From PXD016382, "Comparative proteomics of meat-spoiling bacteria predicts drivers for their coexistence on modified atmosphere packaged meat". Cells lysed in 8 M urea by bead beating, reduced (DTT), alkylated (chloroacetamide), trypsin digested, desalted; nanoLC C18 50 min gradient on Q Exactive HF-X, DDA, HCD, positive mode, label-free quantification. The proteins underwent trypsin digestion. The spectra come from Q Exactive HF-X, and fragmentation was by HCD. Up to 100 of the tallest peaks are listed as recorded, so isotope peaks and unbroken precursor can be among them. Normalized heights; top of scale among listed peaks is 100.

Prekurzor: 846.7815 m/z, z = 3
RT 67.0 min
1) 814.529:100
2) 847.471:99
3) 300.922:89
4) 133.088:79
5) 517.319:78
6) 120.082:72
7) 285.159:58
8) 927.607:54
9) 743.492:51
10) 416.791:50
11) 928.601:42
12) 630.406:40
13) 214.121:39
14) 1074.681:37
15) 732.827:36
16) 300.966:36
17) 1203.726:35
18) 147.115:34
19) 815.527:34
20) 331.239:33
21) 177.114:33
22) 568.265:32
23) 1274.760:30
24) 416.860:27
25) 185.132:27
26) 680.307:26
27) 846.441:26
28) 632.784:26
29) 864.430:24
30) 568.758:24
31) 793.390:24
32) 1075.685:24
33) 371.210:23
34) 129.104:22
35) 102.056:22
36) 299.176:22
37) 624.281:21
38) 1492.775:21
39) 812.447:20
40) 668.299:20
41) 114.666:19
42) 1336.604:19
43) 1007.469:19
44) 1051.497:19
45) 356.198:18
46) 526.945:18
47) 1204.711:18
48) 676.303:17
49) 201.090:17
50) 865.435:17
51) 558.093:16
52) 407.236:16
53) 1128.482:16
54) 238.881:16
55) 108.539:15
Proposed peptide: SDLPHTQNNQEAEFLALIWALK - 0.99
Modified residues: none; Chemical formula: C115H176N30O35; Share of listed intensity explained: 48%; Protein match: Ribonuclease HI family protein (KII88_00980, A0AB35FWU7); Location: 34-55; Order not shown by the fragments: S1-N9, A20-L21
Fragment ions:
  102.06 imm(E)
  120.08 imm(F)
  129.10 y1-H2O
  147.12 y1
  185.13 int LA
  201.09 int EA
  331.24 y3
  371.21 int IWA
  517.32 y4
  568.27 b10^2
  624.28 b11-NH3^2
  630.41 y5
  632.78 b11^2
  668.30 b12^2
  732.83 b13^2
  743.49 y6
  814.53 y7
  815.53 y7+i
  927.61 y8
  1007.47 b9
  1074.68 y9
  1075.69 y9+i
  1203.73 y10
  1274.76 y11